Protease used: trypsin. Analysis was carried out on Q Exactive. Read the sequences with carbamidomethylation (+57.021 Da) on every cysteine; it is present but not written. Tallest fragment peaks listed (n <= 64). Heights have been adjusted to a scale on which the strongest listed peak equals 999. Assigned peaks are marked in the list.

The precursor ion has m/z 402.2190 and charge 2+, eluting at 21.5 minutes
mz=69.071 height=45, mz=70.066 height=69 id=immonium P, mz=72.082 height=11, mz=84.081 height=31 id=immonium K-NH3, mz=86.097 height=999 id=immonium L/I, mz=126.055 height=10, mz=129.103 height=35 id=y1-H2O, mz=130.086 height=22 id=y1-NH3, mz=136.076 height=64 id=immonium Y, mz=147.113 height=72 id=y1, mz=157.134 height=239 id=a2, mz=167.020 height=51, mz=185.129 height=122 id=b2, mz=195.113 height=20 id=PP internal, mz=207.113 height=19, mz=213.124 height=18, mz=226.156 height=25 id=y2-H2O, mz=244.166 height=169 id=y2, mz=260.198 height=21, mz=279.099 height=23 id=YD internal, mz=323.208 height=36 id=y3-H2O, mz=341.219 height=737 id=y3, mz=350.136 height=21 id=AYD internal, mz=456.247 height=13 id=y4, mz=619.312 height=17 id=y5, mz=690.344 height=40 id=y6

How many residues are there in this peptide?
Length: 7 residues.

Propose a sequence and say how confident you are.
IAYDPPK, 0.99